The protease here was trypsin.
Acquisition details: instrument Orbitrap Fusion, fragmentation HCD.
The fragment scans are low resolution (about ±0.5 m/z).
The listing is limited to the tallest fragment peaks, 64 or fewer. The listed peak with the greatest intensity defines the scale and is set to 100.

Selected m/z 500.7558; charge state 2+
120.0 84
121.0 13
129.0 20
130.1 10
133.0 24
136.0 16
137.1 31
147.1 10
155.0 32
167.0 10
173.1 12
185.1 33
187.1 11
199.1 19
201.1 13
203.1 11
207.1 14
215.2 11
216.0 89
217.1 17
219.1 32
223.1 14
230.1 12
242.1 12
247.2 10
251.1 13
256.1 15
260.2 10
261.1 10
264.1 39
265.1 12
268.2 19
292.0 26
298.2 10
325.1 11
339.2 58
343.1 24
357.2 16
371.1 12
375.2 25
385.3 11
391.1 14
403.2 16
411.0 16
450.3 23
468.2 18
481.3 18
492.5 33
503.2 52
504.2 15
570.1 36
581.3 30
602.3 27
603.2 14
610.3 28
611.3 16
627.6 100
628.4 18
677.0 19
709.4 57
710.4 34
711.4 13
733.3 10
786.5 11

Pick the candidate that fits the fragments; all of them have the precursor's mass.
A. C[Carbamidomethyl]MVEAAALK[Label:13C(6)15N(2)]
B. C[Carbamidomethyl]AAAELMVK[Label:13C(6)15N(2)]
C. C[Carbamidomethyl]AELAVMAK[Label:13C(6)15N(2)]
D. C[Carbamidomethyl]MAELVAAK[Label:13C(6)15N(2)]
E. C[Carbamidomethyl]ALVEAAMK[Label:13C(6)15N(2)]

Pick A, C[Carbamidomethyl]MVEAAALK[Label:13C(6)15N(2)].

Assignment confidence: 99%
Peak identities:
y3: 339.2
y7: 709.4
a2: 264.1
y7 isotope: 710.4
p-NH3²⁺: 492.5
y1: 155.0
y1-H2O: 137.1
y6: 610.3
b2: 292.0
a1: 133.0
y2: 268.2
y5: 481.3
b3: 391.1
y2-NH3: 251.1
b7: 733.3